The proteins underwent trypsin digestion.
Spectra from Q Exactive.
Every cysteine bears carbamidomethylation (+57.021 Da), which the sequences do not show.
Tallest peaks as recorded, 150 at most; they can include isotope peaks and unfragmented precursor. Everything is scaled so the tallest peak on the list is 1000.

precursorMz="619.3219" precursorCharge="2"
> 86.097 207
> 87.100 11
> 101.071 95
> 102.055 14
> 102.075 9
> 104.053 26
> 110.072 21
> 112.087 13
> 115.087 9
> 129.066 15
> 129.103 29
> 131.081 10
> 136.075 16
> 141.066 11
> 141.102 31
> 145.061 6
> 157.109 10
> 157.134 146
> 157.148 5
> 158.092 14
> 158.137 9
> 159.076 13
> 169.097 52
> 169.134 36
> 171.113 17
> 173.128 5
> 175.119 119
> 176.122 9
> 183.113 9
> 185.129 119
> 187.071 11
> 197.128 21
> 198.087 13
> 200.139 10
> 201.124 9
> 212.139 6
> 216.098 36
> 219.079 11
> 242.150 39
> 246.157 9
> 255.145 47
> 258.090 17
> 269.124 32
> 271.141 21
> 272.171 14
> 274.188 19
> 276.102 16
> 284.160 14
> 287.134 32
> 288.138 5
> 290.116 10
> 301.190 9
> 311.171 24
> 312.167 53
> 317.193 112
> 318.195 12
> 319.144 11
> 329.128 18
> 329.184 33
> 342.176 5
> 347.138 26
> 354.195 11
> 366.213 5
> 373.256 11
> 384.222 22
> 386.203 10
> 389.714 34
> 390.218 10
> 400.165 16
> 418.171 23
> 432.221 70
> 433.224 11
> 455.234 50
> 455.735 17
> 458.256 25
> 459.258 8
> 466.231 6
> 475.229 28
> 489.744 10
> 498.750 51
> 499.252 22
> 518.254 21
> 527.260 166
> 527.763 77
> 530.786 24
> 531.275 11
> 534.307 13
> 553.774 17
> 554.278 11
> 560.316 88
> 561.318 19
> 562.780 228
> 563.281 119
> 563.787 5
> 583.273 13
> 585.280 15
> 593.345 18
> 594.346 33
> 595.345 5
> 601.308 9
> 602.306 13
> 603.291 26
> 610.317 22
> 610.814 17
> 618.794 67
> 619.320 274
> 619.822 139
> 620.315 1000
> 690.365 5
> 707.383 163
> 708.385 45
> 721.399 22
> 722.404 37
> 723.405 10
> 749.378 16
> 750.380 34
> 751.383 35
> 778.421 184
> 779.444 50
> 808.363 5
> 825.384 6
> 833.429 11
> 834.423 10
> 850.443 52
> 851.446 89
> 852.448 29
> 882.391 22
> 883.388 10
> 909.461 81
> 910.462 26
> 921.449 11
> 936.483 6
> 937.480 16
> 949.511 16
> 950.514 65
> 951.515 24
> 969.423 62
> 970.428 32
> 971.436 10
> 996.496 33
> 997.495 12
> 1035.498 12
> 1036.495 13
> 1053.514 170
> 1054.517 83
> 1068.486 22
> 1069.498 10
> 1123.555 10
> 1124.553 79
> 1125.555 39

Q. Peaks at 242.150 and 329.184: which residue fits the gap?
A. gap=87.034; residue=serine (S); residue mass=87.032

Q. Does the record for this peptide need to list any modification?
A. Negative.

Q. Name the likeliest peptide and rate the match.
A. {"IAGSMAFKDAAR": "99%"}

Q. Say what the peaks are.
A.
  619.320 parent^2
  562.780 y11^2
  86.097 imm. L/I
  778.421 y7
  1053.514 y10
  527.260 y10^2
  707.383 y6
  157.134 a2
  619.822 parent^2 13C
  175.119 y1
  563.281 y11^2 13C
  185.129 b2
  317.193 y3
  101.071 int(AG-CO)
  560.316 y5
  1054.517 y10 13C
  909.461 y8
  1124.553 y11
  527.763 y10^2 13C
  432.221 y4
  498.750 y9^2
  455.234 y8^2
  708.385 y6 13C
  242.150 b3
  1125.555 y11 13C
  216.098 int(AGS)
  389.714 y7^2
  996.496 y9
  329.184 b4
  347.138 int(AGSM)
  104.053 imm. M
  910.462 y8 13C
  311.171 b4-H2O
  610.317 parent-H2O^2
  499.252 y9^2 13C
  518.254 y10-H2O^2
  561.318 y5 13C
  553.774 y11-H2O^2
  610.814 parent-H2O^2 13C
  258.090 int(GSM-H2O)
  455.735 y8^2 13C
  276.102 int(GSM)
  129.066 int(AG)
  158.092 y1-NH3
  198.087 int(AGS-H2O)
  1036.495 y10-NH3
  112.087 imm. R-NH3
  1035.498 y10-H2O
  318.195 y3 13C
  997.495 y9 13C
  354.195 y6^2
  921.449 b9
  554.278 y11-H2O^2 13C
  187.071 int(DA)
  433.224 y4 13C
  219.079 int(SM)
  87.100 imm. L/I 13C
  489.744 y9-H2O^2
  157.109 y1-H2O
  390.218 y7^2 13C
  290.116 int(SMA)
  102.075 int(AG-CO) 13C
  176.122 y1 13C
  246.157 y2
  158.137 a2 13C
  145.061 int(GS)
  563.787 y11^2 13C2
Probably co-isolated: ASQVEQGYVVR/2 at m/z 618.32, with b2 159.076, y2 274.188, b3 287.134, y3 373.256, b4 386.203, y5 593.345, y6 721.399, y7 850.443, y8 949.511